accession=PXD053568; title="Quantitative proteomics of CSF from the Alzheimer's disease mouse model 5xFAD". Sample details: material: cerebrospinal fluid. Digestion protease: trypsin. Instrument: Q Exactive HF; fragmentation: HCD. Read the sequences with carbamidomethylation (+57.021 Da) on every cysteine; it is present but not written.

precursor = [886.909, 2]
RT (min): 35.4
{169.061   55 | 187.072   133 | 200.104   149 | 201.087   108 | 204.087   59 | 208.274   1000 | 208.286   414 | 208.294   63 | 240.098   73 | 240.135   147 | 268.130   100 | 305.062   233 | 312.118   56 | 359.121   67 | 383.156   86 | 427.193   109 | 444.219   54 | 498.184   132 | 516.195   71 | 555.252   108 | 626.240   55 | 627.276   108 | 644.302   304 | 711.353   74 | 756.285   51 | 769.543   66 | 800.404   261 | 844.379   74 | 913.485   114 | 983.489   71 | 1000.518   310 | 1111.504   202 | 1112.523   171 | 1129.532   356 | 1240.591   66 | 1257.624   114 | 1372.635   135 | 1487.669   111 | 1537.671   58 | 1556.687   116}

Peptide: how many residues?
16 residues long.

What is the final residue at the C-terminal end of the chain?
Alanine, symbol A.

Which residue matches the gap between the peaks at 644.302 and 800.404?
The difference is 156.102, which corresponds to arginine (R), residue mass 156.101.

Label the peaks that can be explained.
644.302 (y6) | 800.404 (y7) | 913.485 (y8) | 1000.518 (y9) | 1257.624 (y11) | 1372.635 (y12) | 1487.669 (y13) | 187.072 (b2) | 516.195 (b5) | 200.104 (y2-H2O) | 201.087 (y2-NH3) | 627.276 (y6-NH3) | 983.489 (y9-NH3) | 1112.523 (y10-NH3) | 1240.591 (y11-NH3) | 169.061 (b2-H2O) | 268.130 (b3-H2O) | 383.156 (b4-H2O) | 498.184 (b5-H2O) | 626.240 (b6-H2O) | 1111.504 (b10-H2O) | 359.121 (internal DDQ) | 427.193 (internal PSNQ) | 555.252 (internal PSNQQ)

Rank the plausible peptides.
EGVDDQESLRPSNQQA (confident, 99%)

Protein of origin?
Secretogranin-1 (Chgb, P16014), residues 131 to 146.

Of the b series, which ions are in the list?
b2 and b5.